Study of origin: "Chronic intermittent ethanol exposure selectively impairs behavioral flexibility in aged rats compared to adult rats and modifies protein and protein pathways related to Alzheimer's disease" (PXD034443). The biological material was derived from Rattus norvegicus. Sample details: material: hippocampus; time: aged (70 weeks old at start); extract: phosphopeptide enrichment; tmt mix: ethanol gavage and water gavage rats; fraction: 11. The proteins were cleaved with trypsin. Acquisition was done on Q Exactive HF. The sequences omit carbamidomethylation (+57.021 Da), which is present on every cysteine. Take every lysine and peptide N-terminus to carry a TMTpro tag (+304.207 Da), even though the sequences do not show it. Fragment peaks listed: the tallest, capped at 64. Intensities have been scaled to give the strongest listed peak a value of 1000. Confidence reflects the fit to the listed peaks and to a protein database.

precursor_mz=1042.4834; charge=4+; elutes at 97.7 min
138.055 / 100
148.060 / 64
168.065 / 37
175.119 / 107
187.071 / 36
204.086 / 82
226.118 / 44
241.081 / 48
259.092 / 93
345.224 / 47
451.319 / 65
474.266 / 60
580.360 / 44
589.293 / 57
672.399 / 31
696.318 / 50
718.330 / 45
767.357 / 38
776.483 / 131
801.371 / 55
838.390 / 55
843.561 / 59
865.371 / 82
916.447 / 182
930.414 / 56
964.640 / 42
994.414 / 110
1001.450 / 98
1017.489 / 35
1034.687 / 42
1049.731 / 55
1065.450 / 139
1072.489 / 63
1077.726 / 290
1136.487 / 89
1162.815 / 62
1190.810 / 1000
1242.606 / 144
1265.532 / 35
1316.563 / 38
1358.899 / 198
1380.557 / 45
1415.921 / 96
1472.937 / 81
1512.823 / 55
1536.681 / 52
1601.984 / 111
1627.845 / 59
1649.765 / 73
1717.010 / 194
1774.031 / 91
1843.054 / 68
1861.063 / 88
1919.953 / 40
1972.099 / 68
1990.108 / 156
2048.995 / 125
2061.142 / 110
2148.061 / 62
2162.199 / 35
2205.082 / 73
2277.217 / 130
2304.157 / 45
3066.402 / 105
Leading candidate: KLGGLLPAGGEN(+0.98)GSEATDVS(+79.97)DEDEAAEM(+15.99)EDEAVR - good
PTMs: deamidation on N12, phosphorylation on S20 and oxidation on M28
Chemical formula: C156[13C]14H275N40[15N]4O72PS
Matched intensity: 67%
Backbone bonds with an ion: 25 of 33
Protein match: Phosphoinositide phospholipase C (Plcd1, A0A8I5Y0I7)
Protein's organism: Rattus norvegicus
Measured neutral mass: 4165.904 Da
Explained peaks:
1190.81	b6
1077.73	b5
1358.90	b8
1717.01	b12
1990.11	b15
1065.45	y9
2277.22	b18
1601.98	b11
994.41	y8
2061.14	b16
175.12	y1
1001.45	y9-CH4SO
1415.92	b9
1774.03	b13
1136.49	y10
1861.06	b14
865.37	y7
1472.94	b10
1843.05	b14-H2O
1972.10	b15-H2O
1072.49	y10-CH4SO
1162.82	a6
474.27	y4
589.29	y5
930.41	y8-CH4SO
1049.73	a5
801.37	y7-CH4SO
345.22	y3
1380.56	y12
718.33	y6
226.12	PAG internal
964.64	b4
1316.56	y12-CH4SO
187.07	GE internal
1265.53	y11
2162.20	b17